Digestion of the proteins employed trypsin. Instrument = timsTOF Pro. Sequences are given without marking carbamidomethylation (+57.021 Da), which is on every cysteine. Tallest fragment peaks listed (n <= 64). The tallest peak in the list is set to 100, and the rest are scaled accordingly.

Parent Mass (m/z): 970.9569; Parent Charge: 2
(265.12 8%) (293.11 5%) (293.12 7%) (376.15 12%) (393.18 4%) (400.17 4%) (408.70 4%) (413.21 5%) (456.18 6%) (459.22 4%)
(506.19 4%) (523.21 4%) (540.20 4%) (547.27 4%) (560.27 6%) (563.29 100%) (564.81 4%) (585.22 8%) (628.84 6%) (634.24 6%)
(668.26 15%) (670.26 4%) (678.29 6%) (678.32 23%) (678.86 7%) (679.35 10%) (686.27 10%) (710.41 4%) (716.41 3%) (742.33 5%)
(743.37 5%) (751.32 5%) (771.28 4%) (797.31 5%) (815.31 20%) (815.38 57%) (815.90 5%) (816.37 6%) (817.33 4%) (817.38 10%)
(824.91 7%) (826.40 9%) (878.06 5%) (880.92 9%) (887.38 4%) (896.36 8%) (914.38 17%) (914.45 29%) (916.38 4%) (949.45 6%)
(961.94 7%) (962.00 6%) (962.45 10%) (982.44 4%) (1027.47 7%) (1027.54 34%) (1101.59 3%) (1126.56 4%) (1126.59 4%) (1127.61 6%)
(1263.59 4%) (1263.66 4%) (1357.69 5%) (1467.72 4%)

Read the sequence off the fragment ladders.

The precursor has m/z 970.9569 and charge 2+, which gives a neutral mass of 1939.899 Da.

The y ions, taken from the C-terminus, build up from water plus a proton (19.018):
y? 563.29: +544.27 = a gap that this step does not resolve
y? 678.32: +115.03 = D
y? 815.38: +137.06 = H
y? 914.45: +99.07 = V
y? 1027.54: +113.09 = L/I
y? 1126.59: +99.05 = V
Spacing between the final y ion and MH+: 814.32 = a gap that this step does not resolve

b-ion series, N-terminus onward, starting at 1.007 (a proton):
b2 293.11: +292.10 = a gap that could be E + Y
b3 456.18: +163.07 = Y
b4 585.22: +129.04 = maybe E
b5 686.27: +101.05 = T
b6 815.31: +129.04 = E
b7 914.38: +99.07 = V
b8 1027.47: +113.09 = L/I
b10 1263.59: +236.12 = a gap that could be H + V

Partial sequence: [292.10]Y[129.04]TEVLVHD[544.27]. Read L as L or I.

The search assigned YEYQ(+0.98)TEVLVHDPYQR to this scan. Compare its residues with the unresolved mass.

YE accounts for the 292.10 gap (calc. 292.106).
Q(+0.98) accounts for the 129.04 gap (calc. 129.043).
PYQR accounts for the 544.27 gap (calc. 544.276).
Total: 1939.895 Da calculated, 1939.899 Da from the precursor.

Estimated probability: 98%
Fragment ions: 563.29 = y4; 678.32 = y5; 815.38 = y6; 914.45 = y7; 1027.54 = y8; 1126.59 = y9; 678.86 = y11^2; 743.37 = y12^2; 824.91 = y13^2; 293.11 = b2; 456.18 = b3; 585.22 = b4; 686.27 = b5; 815.31 = b6; 914.38 = b7; 1027.47 = b8; 1263.59 = b10; 1467.72 = y12-H2O; 815.90 = y13-H2O^2; 880.92 = y14-NH3^2; 668.26 = b5-H2O; 797.31 = b6-H2O; 896.36 = b7-H2O; 265.12 = a2; 961.94 = parent-H2O^2; 962.45 = parent-NH3^2; 376.15 = DPY internal; 523.21 = EYQ(+0.98)T internal